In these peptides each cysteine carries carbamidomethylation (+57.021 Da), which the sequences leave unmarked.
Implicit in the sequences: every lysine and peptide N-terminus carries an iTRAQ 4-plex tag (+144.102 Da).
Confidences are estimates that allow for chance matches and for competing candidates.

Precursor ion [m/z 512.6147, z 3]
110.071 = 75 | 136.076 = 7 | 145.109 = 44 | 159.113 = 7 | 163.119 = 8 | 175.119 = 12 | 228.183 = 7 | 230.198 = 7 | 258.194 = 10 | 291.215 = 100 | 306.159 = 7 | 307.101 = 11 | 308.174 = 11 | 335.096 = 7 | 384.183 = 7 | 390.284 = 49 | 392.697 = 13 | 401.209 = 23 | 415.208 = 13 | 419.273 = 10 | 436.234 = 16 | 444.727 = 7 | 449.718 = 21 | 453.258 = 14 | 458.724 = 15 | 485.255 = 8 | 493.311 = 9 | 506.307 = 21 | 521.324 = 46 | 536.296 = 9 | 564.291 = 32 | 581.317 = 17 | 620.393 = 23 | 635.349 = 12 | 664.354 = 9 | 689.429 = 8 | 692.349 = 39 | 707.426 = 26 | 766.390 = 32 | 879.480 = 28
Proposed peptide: YQQQHSVMVK (0.99)
Chemical formula: C62[13C]6H110N18[15N]2O18S; Theoretical neutral mass: 1534.8170 Da; Backbone bonds with an ion: 9 of 9; From protein: Peroxisomal biogenesis factor 19 (Pex19, Q8VCI5); Protein's organism: Mus musculus; Residues the ladder does not order: none
Annotated peaks:
110.071 = 75 <imm H> | 136.076 = 7 <imm Y> | 145.109 = 44 <whole tag> | 159.113 = 7 <n/a> | 163.119 = 8 <n/a> | 175.119 = 12 <n/a> | 228.183 = 7 <n/a> | 230.198 = 7 <n/a> | 258.194 = 10 <n/a> | 291.215 = 100 <y1> | 306.159 = 7 <n/a> | 307.101 = 11 <n/a> | 308.174 = 11 <b1> | 335.096 = 7 <n/a> | 384.183 = 7 <n/a> | 390.284 = 49 <y2> | 392.697 = 13 <n/a> | 401.209 = 23 <n/a> | 415.208 = 13 <b5++> | 419.273 = 10 <n/a> | 436.234 = 16 <b2> | 444.727 = 7 <n/a> | 449.718 = 21 <b6-H2O++> | 453.258 = 14 <n/a> | 458.724 = 15 <b6++> | 485.255 = 8 <n/a> | 493.311 = 9 <n/a> | 506.307 = 21 <n/a> | 521.324 = 46 <y3> | 536.296 = 9 <a3> | 564.291 = 32 <b3> | 581.317 = 17 <n/a> | 620.393 = 23 <y4> | 635.349 = 12 <n/a> | 664.354 = 9 <a4> | 689.429 = 8 <n/a> | 692.349 = 39 <b4> | 707.426 = 26 <y5> | 766.390 = 32 <n/a> | 879.480 = 28 <n/a>

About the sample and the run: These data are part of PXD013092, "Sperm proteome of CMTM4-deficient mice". The analysed material came from Mus musculus. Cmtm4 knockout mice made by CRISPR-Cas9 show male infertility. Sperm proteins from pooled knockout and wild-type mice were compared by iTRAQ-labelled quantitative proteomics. Sample details: material: sperm; itraq mix: Cmtm4 knockout and wild type. Protein cleavage by trypsin. Mass spectrometer: Q Exactive.